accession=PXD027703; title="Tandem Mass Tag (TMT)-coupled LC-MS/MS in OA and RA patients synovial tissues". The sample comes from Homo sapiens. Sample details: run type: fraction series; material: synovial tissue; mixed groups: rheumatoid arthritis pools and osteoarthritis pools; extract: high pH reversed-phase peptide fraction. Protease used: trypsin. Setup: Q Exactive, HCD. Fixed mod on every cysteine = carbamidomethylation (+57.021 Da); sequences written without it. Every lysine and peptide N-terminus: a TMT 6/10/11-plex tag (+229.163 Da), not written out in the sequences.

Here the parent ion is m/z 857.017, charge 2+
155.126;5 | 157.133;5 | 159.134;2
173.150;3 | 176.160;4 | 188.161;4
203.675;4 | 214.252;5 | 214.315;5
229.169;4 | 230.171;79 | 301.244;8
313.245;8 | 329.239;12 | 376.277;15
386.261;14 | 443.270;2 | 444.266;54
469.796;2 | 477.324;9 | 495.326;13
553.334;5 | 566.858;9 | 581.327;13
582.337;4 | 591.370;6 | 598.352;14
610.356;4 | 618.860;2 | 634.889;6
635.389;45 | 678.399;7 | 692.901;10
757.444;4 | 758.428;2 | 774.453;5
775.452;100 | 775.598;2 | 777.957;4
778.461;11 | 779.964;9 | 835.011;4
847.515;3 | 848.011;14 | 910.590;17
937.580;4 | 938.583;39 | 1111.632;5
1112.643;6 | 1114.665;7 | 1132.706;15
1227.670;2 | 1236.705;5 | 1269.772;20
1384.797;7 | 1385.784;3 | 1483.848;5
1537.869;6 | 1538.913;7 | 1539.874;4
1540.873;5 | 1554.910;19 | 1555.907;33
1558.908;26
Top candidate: VDHKPSNTK
Chance of being right: 99%
PTMs: only the fixed ones; Explained intensity: 67%; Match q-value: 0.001; Precursor neutral mass: 1712.019 Da; Cleavage: one end was not made by the enzyme; Residues the ladder does not order: none
Fragment assignments: [(230.171, "tag ion"), (301.244, "a1"), (329.239, "b1"), (376.277, "y1"), (444.266, "b2"), (469.796, "b4++"), (477.324, "y2"), (495.326, "internal HK"), (553.334, "a3"), (566.858, "y6++"), (581.327, "b3"), (591.370, "y3"), (610.356, "internal DHK"), (618.860, "b7++"), (635.389, "y7++"), (678.399, "y4"), (692.901, "y8++"), (757.444, "y5-H2O"), (758.428, "y5-NH3"), (775.452, "y5"), (848.011, "prec-H2O++"), (910.590, "a4"), (938.583, "b4"), (1132.706, "y6"), (1236.705, "b7"), (1269.772, "y7"), (1384.797, "y8")]